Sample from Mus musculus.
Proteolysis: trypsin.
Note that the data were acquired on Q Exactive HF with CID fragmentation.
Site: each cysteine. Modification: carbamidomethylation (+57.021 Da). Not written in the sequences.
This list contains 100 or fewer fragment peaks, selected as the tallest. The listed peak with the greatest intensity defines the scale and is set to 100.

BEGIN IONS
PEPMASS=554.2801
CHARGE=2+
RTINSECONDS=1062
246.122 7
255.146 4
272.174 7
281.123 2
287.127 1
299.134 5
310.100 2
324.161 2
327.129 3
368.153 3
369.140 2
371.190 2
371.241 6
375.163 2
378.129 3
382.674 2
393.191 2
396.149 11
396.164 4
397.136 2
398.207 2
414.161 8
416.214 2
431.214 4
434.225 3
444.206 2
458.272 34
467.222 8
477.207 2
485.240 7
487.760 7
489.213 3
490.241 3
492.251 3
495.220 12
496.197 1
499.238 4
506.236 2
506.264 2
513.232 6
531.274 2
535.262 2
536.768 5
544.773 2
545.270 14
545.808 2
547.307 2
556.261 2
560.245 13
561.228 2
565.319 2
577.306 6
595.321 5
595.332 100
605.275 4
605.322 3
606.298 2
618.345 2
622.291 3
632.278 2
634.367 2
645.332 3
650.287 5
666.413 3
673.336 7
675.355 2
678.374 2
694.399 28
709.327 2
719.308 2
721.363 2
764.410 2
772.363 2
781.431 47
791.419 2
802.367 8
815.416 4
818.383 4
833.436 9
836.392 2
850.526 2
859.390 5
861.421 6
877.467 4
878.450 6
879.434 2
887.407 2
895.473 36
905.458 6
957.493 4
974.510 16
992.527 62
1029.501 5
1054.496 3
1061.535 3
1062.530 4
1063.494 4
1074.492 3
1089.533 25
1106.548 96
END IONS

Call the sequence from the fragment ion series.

The precursor m/z of 554.2801 at charge 2+ translates to a neutral mass of 1106.546 Da.

We read the y series from the C-terminus, starting from water plus a proton (19.018):
y2 272.174: +253.156 = possibly P + R (order not shown)
y3 371.241: +99.067 = V
y4 458.272: +87.031 = S
y5 595.332: +137.060 = H
y6 694.399: +99.067 = V
y7 781.431: +87.032 = S
y8 895.473: +114.042 = N
y9 992.527: +97.054 = P
Last y -> MH+ (whole peptide): 115.03 = D

From a start of one proton (1.007), the b ions read from the N-terminal end:
b? 327.129: +326.122 = a gap consistent with Y + Y
b? 414.161: +87.032 = S
b? 513.232: +99.071 = V
b? 650.287: +137.055 = H
b? 836.392: +186.105 = possibly S + V (order not shown)
Last b ion to MH+ minus water: 253.15 = possibly P + R (order not shown)

These singly charged ions give only part of the sequence: DPNSVHSV<gap 253.156>.

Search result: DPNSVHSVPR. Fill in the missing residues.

PR accounts for the 253.156 gap (calc. 253.154).
Whole peptide: calculated 1106.547 Da, measured 1106.546.

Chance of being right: 99%
Assigned peaks: 595.332 y5; 992.527 y9; 781.431 y7; 895.473 y8; 458.272 y4; 694.399 y6; 974.510 y9-H2O; 545.270 p-H2O++; 495.220 b5-H2O; 396.149 b4-H2O; 467.222 b9++; 414.161 b4; 487.760 y9-H2O++; 272.174 y2; 878.450 y8-NH3; 371.241 y3; 513.232 b5; 299.134 a3; 650.287 b6; 255.146 y2-NH3; 818.383 b8-H2O; 877.467 y8-H2O; 622.291 a6; 327.129 b3; 397.136 b4-NH3; 398.207 internal PNSV; 719.308 b7-H2O; 836.392 b8; 764.410 y7-NH3; 310.100 b3-NH3; 632.278 b6-H2O; 535.262 internal PNSVH; 496.197 b5-NH3